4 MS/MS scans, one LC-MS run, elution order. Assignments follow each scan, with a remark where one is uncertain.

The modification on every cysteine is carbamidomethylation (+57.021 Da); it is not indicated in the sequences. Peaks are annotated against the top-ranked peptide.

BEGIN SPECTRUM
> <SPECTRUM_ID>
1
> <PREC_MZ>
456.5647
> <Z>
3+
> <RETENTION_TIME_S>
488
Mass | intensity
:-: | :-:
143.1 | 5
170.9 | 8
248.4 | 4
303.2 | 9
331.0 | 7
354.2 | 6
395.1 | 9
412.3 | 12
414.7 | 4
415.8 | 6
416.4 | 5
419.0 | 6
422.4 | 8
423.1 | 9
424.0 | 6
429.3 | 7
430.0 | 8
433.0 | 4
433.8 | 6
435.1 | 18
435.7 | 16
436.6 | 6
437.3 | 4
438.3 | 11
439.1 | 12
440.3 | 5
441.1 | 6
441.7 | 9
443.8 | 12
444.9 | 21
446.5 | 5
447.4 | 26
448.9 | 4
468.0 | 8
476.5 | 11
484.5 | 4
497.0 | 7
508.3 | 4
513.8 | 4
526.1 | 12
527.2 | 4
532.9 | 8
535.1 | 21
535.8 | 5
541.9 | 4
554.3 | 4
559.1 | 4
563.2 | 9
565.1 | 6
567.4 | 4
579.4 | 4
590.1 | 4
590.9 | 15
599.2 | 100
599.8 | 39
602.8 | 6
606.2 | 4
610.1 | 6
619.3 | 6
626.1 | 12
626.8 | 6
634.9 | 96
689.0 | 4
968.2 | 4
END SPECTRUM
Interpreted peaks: y2 (303.2); y3 (416.4); y5++ (354.2); y7++ (439.1); y9++ (567.4); b8-H2O++ (468.0)
Putative peptide: M(ox)SQQIGYQLQR
Probability: 90%
Mods: oxidation on M1
Theoretical neutral mass: 1366.6663 Da
Error: +4.3 ppm
Intensity explained: 6%
Order not fixed by the main ion series: M1-S2, I5-G6, Y7-Q8, Q10-R11

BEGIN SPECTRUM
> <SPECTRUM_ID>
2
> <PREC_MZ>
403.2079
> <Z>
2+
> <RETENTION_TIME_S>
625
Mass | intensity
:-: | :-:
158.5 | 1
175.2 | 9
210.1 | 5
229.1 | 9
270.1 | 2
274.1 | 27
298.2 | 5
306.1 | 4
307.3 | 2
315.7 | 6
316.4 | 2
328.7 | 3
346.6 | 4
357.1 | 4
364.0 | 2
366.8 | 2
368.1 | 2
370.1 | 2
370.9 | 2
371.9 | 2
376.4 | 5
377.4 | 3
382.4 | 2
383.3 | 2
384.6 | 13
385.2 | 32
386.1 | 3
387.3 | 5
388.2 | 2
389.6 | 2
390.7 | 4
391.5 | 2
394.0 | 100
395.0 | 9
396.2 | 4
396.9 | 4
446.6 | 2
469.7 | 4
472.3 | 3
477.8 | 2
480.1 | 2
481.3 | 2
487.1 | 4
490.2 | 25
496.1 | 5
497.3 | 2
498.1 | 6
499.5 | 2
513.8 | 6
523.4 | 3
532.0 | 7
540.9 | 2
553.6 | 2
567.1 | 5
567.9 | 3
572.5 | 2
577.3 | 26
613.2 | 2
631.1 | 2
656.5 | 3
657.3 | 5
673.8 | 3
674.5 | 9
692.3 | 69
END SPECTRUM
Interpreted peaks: no ion series assigned
Putative peptide: no confident match

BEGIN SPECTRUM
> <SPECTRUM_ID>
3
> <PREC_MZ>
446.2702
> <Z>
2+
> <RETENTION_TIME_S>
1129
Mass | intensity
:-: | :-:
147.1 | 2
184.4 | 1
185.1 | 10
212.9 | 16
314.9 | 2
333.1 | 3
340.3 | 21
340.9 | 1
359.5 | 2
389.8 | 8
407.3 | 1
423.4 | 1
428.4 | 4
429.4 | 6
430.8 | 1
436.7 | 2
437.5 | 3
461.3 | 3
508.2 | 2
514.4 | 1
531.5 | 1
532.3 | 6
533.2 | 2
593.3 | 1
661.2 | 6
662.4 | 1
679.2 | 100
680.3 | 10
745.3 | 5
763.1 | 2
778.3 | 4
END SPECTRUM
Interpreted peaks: y6 (679.2); y6++ (340.3); y7 (778.3); y7++ (389.8); b2 (212.9); b7 (745.3); y6-H2O (661.2); a2 (185.1); y6-H2O isotope (662.4); y6 isotope (680.3)
Putative peptide: LVANSFLK
Probability: 80%

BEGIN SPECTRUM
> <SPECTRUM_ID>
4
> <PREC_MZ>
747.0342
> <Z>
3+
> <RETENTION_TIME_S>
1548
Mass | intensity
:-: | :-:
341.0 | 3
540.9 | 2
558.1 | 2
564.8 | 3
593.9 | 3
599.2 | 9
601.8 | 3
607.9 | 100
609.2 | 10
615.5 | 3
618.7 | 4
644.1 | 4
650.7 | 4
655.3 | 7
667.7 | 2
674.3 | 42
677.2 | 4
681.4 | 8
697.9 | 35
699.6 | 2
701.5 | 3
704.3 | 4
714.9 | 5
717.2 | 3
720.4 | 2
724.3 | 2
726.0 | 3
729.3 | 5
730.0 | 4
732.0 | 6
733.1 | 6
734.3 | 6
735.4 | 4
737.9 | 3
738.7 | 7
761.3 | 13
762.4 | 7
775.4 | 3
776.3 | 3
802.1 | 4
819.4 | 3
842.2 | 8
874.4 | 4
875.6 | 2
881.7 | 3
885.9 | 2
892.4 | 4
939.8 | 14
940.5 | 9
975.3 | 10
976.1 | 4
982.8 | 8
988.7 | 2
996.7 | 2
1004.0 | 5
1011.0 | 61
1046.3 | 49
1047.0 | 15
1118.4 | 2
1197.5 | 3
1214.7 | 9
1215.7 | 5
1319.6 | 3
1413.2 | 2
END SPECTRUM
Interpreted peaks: y17++ (982.8); y18++ (1046.3); y18+++ (697.9); b15++ (940.5); b17++ (1011.0); y12-NH3++ or y12-H2O++ (674.3)
Putative peptide: FQKLTPCLWFDDQAEAAAK
Probability: 95%
Mods: only the fixed ones
Theoretical neutral mass: 2238.0779 Da
Error: +1.3 ppm
Intensity explained: 36%
Order not fixed by the main ion series: K3-E15, A18-K19

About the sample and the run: Digestion enzyme: trypsin. Acquisition: CID on LTQ Orbitrap. Fragment m/z values are accurate only to about 0.5.